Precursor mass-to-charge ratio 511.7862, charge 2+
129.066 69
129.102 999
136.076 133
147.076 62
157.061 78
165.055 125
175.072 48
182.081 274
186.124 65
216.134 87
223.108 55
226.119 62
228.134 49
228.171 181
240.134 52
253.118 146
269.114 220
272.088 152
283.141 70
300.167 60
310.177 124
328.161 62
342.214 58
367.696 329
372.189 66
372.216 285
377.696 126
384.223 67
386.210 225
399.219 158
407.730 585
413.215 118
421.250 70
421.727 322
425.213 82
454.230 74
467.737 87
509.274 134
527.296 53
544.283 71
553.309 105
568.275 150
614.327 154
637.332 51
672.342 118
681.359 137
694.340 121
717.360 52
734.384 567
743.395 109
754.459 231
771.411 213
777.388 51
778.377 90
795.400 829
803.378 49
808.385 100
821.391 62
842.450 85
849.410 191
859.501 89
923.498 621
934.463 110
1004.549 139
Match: VKNLNGKSY
Confidence in the match: 99%
Modifications: none
Chemical formula: C45H75N13O14
Calculated monoisotopic mass: 1021.5556 Da
Precursor error: +2.2 ppm
From protein: Calcyclin-binding protein (CACYBP, Q9HB71)
Location: 117-125
Species: Homo sapiens
Identified fragments: 182.081 (y1), 269.114 (y2), 454.230 (y4), 568.275 (y5), 681.359 (y6), 795.400 (y7), 923.498 (y8), 228.171 (b2), 342.214 (b3), 754.459 (b7), 421.250 (b8^2+), 777.388 (y7-H2O), 778.377 (y7-NH3), 300.167 (internal NGK), 136.076 (Y immonium)
Probable second peptide in the scan: SSDPQAQKY (2+), giving 175.072 (b2), 310.177 (y2), 509.274 (y4), 637.332 (y5), 734.384 (y6), 849.410 (y7)

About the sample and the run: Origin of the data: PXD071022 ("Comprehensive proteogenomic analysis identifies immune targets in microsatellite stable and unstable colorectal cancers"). The biological source of the sample is Homo sapiens. Sample conditions: material: primary tumor tissue (colon); clinical group: colorectal adenocarcinoma; extract: HLA class I peptides (W6/32 immunoprecipitation). Prep note: protease digestion skipped. MS used: Orbitrap Ascend.